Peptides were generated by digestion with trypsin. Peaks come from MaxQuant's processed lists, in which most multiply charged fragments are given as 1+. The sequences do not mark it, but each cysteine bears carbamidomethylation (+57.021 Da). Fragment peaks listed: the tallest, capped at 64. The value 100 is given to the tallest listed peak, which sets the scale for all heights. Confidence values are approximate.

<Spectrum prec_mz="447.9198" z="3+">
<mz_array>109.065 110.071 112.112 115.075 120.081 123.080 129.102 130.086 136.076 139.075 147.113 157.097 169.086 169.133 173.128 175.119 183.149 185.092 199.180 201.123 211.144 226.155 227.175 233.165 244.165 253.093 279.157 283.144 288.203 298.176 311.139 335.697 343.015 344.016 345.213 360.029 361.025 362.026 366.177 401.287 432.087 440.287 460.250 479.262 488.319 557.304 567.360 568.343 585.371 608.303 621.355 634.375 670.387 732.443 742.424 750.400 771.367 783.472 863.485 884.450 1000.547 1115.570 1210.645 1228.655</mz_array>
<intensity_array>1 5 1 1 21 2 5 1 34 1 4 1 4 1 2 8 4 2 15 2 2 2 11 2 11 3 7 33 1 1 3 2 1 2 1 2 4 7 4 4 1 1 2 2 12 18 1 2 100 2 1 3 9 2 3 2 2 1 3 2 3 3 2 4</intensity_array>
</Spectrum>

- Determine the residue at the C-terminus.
  Lysine, i.e. K.

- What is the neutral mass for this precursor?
  1340.738 Da; that is (m/z − 1.00728) times 3.

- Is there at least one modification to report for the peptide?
  No.

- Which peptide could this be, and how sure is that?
  ILDHLEYLTPK
How sure: almost certain

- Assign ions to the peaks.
  110.07 = imm(H), 129.10 = y1-H2O, 130.09 = y1-NH3, 136.08 = imm(Y), 147.11 = y1, 199.18 = a2, 226.16 = y2-H2O, 227.18 = b2, 244.17 = y2, 345.21 = y3, 366.18 = internal LDH, 440.29 = y4-H2O, 479.26 = b4, 621.36 = y5, 750.40 = y6, 863.49 = y7, 884.45 = b7, 1000.55 = y8, 1115.57 = y9, 1210.65 = y10-H2O, 1228.66 = y10

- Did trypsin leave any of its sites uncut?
  None were missed.